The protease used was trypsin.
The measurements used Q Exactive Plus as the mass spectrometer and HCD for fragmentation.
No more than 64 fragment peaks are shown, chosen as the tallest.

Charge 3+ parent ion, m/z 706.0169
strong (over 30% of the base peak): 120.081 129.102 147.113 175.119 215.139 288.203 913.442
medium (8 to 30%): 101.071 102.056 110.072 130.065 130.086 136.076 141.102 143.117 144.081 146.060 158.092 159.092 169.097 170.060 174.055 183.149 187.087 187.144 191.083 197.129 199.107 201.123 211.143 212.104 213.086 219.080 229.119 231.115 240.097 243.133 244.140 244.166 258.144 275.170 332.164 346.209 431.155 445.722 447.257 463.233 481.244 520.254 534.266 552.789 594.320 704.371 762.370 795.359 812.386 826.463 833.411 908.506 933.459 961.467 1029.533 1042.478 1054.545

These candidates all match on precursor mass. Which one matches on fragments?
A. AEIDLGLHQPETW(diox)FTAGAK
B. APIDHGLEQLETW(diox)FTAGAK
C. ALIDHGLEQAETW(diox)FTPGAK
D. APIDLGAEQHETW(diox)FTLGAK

Selected: B, APIDHGLEQLETW(diox)FTAGAK.

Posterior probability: 0.90
Fragment annotation:
imm. Q	101.071
imm. E	102.056
imm. H	110.072
imm. F	120.081
y1-H2O	129.102
y1-NH3	130.086
a2	141.102
y1	147.113
imm. W	159.092
b2	169.097
internal PI-CO	183.149
y2-NH3	201.123
internal PI	211.143
internal LE-CO	215.139
internal ID	229.119
internal LE	243.133
y3-NH3	258.144
y3	275.170
y4	346.209
y5	447.257
internal PIDH	463.233
b9++	481.244
internal PIDHG	520.254
b5	534.266
y6	594.320
b7	704.371
y7-NH3	795.359
y7	812.386
b8	833.411
y8	913.442
b9	961.467
y9	1042.478